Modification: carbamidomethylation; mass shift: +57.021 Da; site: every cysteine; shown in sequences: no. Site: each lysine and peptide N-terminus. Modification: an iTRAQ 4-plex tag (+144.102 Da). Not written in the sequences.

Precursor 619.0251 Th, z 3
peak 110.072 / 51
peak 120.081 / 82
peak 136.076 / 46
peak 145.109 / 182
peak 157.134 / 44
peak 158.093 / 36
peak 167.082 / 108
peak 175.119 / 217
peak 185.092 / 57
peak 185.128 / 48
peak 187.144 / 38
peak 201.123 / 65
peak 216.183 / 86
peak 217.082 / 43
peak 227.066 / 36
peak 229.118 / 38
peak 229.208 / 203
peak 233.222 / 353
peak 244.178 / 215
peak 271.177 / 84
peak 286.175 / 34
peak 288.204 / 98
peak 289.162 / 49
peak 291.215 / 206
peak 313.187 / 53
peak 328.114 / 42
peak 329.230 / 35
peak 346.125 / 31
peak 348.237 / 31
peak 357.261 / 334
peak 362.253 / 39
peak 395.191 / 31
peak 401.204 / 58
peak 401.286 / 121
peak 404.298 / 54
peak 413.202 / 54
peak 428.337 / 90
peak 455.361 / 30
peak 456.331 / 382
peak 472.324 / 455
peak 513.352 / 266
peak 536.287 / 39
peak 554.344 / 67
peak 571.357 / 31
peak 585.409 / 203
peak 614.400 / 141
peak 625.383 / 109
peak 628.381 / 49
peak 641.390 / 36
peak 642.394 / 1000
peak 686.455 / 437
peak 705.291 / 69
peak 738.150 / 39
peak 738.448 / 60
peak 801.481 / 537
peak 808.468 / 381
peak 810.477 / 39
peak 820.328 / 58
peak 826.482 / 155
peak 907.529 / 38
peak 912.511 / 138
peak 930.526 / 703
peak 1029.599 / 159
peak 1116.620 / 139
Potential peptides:
1. VLVGEPSVEDTIAILR (confidence 99%)
Elemental formula: C80[13C]3H143N20[15N]O26 | Theoretical neutral mass: 1854.0584 Da | Backbone bonds with an ion: 15 of 15 | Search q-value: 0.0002 | Order not shown by the fragments: none
Annotation: 642.394 is b(5)+ | 930.526 is y(8)+ | 801.481 is y(7)+ | 472.324 is y(4)+ | 686.455 is y(6)+ | 456.331 is b(3)+ | 808.468 is b(7)-H2O+ | 357.261 is b(2)+ | 513.352 is b(4)+ | 175.119 is y(1)+ | 244.178 is b(1)+ | 585.409 is y(5)+ | 145.109 is cleaved tag | 1029.599 is y(9)+ | 826.482 is b(7)+ | 614.400 is a(5)+ | 1116.620 is y(10)+ | 912.511 is y(8)-H2O+ | 401.286 is y(3)+ | 167.082 is int PS-H2O | 288.204 is y(2)+ | 428.337 is a(3)+ | 216.183 is a(1)+ | 271.177 is y(2)-NH3+ | 201.123 is int VE-CO | 401.204 is int DTIA | 185.092 is int PS | 413.202 is int EPSV | 185.128 is int IA | 157.134 is int IA-CO | 217.082 is int DT | 328.114 is int EDT-H2O | 907.529 is b(8)-H2O+ | 229.118 is int VE | 158.093 is y(1)-NH3+ | 286.175 is int TIA | 346.125 is int EDT

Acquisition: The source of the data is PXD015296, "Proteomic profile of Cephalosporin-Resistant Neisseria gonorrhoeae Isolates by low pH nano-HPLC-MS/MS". The analysed material came from Neisseria gonorrhoeae. Recorded for this sample: material: cells; medium: GC agar; time: 20 h growth; extract: whole-cell lysate, tryptic peptides; itraq channels: reference strain ATCC 49226 (114) and three cephalosporin-resistant clinical isolates (115, 116, 117). Protease for the digest: trypsin. For these measurements the instrument was Q Exactive.